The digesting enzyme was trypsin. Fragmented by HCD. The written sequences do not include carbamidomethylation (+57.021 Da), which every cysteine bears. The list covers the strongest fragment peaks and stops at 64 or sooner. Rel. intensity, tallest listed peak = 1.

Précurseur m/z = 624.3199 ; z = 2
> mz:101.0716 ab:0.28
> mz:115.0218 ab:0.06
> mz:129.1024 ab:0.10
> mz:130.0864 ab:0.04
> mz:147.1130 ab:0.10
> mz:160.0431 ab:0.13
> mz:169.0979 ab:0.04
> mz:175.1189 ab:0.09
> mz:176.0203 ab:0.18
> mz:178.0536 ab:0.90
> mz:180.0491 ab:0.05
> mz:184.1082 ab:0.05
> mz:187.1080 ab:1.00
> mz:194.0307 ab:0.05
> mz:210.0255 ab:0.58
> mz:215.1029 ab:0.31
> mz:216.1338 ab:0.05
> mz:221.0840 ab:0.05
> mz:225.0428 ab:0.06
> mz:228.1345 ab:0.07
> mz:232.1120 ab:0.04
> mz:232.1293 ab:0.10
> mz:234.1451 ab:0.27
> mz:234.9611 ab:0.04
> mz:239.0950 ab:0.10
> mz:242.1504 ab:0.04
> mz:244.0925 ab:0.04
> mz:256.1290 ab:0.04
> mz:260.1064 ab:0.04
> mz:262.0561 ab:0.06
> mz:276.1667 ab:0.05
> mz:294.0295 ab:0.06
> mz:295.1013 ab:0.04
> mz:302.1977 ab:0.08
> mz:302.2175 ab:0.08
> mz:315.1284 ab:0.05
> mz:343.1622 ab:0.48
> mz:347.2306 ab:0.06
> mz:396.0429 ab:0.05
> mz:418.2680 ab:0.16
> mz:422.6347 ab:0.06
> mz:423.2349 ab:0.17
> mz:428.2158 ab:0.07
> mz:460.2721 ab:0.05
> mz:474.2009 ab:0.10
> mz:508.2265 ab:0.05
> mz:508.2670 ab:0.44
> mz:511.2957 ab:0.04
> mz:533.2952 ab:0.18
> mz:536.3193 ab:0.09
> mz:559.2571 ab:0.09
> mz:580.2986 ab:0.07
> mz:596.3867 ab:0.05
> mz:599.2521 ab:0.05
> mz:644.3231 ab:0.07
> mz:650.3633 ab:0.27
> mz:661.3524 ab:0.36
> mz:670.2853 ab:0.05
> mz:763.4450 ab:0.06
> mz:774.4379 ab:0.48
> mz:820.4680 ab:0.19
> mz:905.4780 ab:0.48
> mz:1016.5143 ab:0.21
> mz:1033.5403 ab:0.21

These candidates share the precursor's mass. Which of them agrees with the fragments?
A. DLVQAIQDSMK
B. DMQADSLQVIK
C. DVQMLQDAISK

It's C: DVQMLQDAISK.

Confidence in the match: 99%
Ion assignments:
101.0716 → imm Q
129.1024 → y1-H2O+
130.0864 → y1-NH3+
147.1130 → y1+
187.1080 → a2+
215.1029 → b2+
216.1338 → y2-H2O+
228.1345 → int(VQ)
232.1120 → int(QM-CO)
234.1451 → y2+
242.1504 → int(LQ)
244.0925 → int(QD)
260.1064 → int(QM)
315.1284 → int(QDA)
343.1622 → b3+
347.2306 → y3+
418.2680 → y4+
428.2158 → int(LQDA)
474.2009 → b4+
508.2670 → y9-H2O++
533.2952 → y5+
644.3231 → y6-NH3+
661.3524 → y6+
774.4379 → y7+
905.4780 → y8+
1016.5143 → y9-NH3+
1033.5403 → y9+